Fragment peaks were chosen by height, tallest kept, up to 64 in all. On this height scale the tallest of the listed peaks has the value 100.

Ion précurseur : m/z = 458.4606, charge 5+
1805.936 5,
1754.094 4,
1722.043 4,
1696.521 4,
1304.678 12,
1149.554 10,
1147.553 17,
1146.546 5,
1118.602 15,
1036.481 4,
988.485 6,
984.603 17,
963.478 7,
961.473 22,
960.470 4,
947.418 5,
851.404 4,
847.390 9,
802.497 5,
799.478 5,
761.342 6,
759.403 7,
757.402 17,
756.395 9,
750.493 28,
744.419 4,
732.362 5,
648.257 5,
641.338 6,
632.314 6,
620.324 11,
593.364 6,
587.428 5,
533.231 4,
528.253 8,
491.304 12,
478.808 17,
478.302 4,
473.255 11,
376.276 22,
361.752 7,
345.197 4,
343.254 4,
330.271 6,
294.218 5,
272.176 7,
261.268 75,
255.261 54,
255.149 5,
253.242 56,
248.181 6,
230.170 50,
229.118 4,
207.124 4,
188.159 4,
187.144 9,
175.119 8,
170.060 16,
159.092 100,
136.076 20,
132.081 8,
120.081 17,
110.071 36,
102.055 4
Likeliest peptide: [TMT6plex]-K[TMT6plex]YPHWLDENRDK[TMT6plex]
How sure: very strong
Not ruled out: none in contention
Modified residues: a TMT 6/10/11-plex tag on the N-terminus, a TMT 6/10/11-plex tag on K1 and a TMT 6/10/11-plex tag on K12
Molecular formula: C96[13C]12H165N24[15N]3O27
Theoretical neutral mass: 2287.2682 Da
Matched intensity: 39%
Measured neutral mass: 2287.267 Da
Identified fragments: E immonium at 102.055 | H immonium at 110.071 | Y immonium at 136.076 | W immonium at 159.092 | whole tag at 230.170 | b1++ at 294.218 | y1 at 376.276 | y2 at 491.304 | b1 at 587.428 | y4-NH3 at 744.419 | b2 at 750.493 | b4 at 984.603 | y6-NH3 at 988.485 | y7 at 1118.602 | y8 at 1304.678

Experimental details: The sample was prepared from Mytilus galloprovincialis. Proteins were proteolysed with trypsin. Note that the instrument was LTQ Orbitrap Elite.